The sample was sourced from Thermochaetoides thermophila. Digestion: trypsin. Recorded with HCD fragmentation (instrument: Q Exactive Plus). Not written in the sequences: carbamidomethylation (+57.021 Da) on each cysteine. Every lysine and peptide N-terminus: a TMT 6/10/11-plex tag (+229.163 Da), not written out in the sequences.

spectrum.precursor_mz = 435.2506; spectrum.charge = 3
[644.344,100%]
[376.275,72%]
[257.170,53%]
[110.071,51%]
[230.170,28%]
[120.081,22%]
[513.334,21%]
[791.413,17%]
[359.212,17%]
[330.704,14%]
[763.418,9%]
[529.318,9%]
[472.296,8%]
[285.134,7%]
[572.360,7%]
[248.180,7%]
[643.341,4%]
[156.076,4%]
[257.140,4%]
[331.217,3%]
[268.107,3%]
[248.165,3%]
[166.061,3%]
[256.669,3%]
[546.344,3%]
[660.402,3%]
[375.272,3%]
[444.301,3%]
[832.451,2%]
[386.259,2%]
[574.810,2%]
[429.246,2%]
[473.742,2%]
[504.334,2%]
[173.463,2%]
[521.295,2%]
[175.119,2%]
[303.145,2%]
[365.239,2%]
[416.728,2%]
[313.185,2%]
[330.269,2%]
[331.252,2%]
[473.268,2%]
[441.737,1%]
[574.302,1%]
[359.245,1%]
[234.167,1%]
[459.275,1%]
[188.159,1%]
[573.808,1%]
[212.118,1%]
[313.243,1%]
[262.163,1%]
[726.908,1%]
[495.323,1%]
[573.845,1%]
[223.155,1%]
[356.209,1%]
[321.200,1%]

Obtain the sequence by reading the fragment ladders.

Converting the precursor at m/z 435.2506 (3+) to neutral mass gives 1302.730 Da.

The y ladder begins at 19.018 (water plus a proton) and is read from the C-terminus:
y1 376.275: +357.257 = K(+229.16)
y2 513.334: +137.059 = H
y3 660.402: +147.068 = F
y5 832.451: +172.049 = possibly D + G (order not shown)
Beyond the last y ion, up to the whole peptide (MH+): 471.29 = possibly E + L/I, after taking off the terminal +229.16 (order not shown)

In the b series, reading runs from the N-terminus and begins at a proton (1.007):
b1 359.212: +358.205 = E with the terminal +229.16
b2 472.296: +113.084 = L/I
b3 529.318: +57.022 = G
b4 644.344: +115.026 = D
b5 791.413: +147.069 = F
What remains between the final b ion and the whole peptide (MH+, less water)? 494.31 = possibly H + K(+229.16) (order not shown)

The matched peptide is EIGDFHK, calculated mass 1302.734 Da. The masses do not tell L from I, so that choice is not read from the ladders.

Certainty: 99%
Labelled peaks:
m/z 376.275: y(1)
m/z 513.334: y(2)
m/z 257.170: y(2)²⁺
m/z 660.402: y(3)
m/z 330.704: y(3)²⁺
m/z 832.451: y(5)
m/z 416.728: y(5)²⁺
m/z 473.268: y(6)²⁺
m/z 359.212: b(1)
m/z 472.296: b(2)
m/z 529.318: b(3)
m/z 644.344: b(4)
m/z 791.413: b(5)
m/z 359.245: y(1)-NH3
m/z 495.323: y(2)-H2O
m/z 331.217: a(1)
m/z 444.301: a(2)
m/z 763.418: a(5)
m/z 429.246: precursor-H2O³⁺
m/z 257.140: internal FH-CO
m/z 285.134: internal FH
m/z 110.071: imm H
m/z 120.081: imm F
m/z 230.170: intact tag